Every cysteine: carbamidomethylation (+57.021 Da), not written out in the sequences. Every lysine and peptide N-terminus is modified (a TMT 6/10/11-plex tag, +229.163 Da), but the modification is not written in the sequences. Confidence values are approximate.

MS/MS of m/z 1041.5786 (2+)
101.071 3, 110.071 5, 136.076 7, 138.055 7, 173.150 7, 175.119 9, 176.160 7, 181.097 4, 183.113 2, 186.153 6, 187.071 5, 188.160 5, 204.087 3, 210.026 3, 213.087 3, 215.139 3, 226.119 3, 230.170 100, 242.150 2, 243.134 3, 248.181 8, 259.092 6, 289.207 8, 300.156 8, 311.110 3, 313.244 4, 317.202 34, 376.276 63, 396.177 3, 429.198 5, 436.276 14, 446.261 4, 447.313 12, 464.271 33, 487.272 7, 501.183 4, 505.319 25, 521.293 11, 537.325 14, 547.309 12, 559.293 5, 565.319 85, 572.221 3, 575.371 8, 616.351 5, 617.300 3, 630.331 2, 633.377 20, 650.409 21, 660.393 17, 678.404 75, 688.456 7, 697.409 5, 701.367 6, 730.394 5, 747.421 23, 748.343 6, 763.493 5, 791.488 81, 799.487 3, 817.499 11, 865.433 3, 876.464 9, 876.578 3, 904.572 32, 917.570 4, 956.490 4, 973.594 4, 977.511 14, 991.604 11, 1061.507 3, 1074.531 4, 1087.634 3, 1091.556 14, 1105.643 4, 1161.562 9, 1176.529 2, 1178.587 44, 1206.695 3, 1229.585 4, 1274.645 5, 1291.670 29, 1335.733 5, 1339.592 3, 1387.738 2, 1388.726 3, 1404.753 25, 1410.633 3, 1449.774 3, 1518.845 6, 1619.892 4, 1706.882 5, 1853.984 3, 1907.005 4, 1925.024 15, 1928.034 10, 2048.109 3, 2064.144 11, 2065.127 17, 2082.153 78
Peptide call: SFTILLSNTENQEK
Certainty: 99%
Mods: only the fixed ones
Elemental formula: C86[13C]8H154N20[15N]2O30
Monoisotopic mass: 2081.1410 Da
Intensity explained: 76%
Cleavages seen: 13 of 13
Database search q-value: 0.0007
From protein: Desmocollin-2 (DSC2, Q02487)
Location: 93-106
Species: Homo sapiens
Annotation: 101.071 (immonium Q), 215.139 (internal TI), 230.170 (intact tag), 289.207 (a1), 317.202 (b1), 376.276 (y1), 436.276 (a2), 446.261 (b2-H2O), 464.271 (b2), 505.319 (y2), 537.325 (a3), 547.309 (b3-H2O), 565.319 (b3), 616.351 (y3-NH3), 633.377 (y3), 650.409 (a4), 660.393 (b4-H2O), 678.404 (b4), 730.394 (y4-NH3), 747.421 (y4), 763.493 (a5), 791.488 (b5), 876.464 (y5), 876.578 (a6), 904.572 (b6), 973.594 (b7-H2O), 977.511 (y6), 991.604 (b7), 1074.531 (y7-NH3), 1087.634 (b8-H2O), 1091.556 (y7), 1105.643 (b8), 1161.562 (y8-NH3), 1178.587 (y8), 1206.695 (b9), 1274.645 (y9-NH3), 1291.670 (y9), 1335.733 (b10), 1387.738 (y10-NH3), 1404.753 (y10), 1449.774 (b11), 1706.882 (b13), 2082.153 (p)

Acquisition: Sample source (organism): Homo sapiens. Conditions of this sample: material: esophageal biopsy; multiplexed: Barrett's esophagus, paired adjacent normal and non-Barrett's control biopsies. The digestion used trypsin. Which instrument? Q Exactive HF-X. Note that fragments of known charge are reported as if singly charged.